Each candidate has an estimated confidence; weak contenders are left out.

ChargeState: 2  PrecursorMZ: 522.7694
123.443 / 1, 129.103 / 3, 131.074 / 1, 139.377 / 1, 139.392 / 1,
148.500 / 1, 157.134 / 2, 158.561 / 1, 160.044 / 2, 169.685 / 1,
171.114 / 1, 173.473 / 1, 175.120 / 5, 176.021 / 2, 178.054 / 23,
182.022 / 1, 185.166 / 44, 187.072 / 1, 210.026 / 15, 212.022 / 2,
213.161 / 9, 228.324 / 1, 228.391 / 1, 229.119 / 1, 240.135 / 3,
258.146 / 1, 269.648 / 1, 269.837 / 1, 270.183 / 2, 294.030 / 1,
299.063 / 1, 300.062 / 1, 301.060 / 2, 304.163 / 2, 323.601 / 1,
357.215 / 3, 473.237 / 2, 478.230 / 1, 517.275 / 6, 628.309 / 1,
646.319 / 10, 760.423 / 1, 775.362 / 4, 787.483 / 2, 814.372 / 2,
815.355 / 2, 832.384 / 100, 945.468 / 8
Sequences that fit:
* VIGEENVER, 99%
Modifications: none
Calculated monoisotopic mass: 1043.5247 Da
Mass error: -0.5 ppm
Explained intensity: 71%
Bond coverage: 7 of 8
Precursor neutral mass: 1043.524 Da
Cleavage: one end was not made by the enzyme
Residues the ladder does not order: N6-V7
Labelled peaks:
123.443 / 1 unknown, 129.103 / 3 unknown, 131.074 / 1 unknown, 139.377 / 1 unknown, 139.392 / 1 unknown,
148.500 / 1 unknown, 157.134 / 2 unknown, 158.561 / 1 unknown, 160.044 / 2 unknown, 169.685 / 1 unknown,
171.114 / 1 int(IG), 173.473 / 1 unknown, 175.120 / 5 y1, 176.021 / 2 unknown, 178.054 / 23 unknown,
182.022 / 1 unknown, 185.166 / 44 a2, 187.072 / 1 int(GE), 210.026 / 15 unknown, 212.022 / 2 unknown,
213.161 / 9 b2, 228.324 / 1 unknown, 228.391 / 1 unknown, 229.119 / 1 int(VE), 240.135 / 3 unknown,
258.146 / 1 unknown, 269.648 / 1 unknown, 269.837 / 1 unknown, 270.183 / 2 b3, 294.030 / 1 unknown,
299.063 / 1 unknown, 300.062 / 1 unknown, 301.060 / 2 unknown, 304.163 / 2 y2, 323.601 / 1 unknown,
357.215 / 3 unknown, 473.237 / 2 y8++, 478.230 / 1 unknown, 517.275 / 6 y4, 628.309 / 1 y5-H2O,
646.319 / 10 y5, 760.423 / 1 unknown, 775.362 / 4 y6, 787.483 / 2 unknown, 814.372 / 2 y7-H2O,
815.355 / 2 y7-NH3, 832.384 / 100 y7, 945.468 / 8 y8

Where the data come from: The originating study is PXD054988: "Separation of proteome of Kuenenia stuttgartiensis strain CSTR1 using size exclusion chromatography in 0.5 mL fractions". The sample derives from Candidatus Kuenenia stuttgartensis. Recorded for this sample: run type: fraction series; strain: CSTR1; material: cell extract; extract: size exclusion fraction F18 (0.5 mL); fraction: F18. Protease for the digest: trypsin. MS2 spectra: HCD, acquired on Orbitrap Fusion.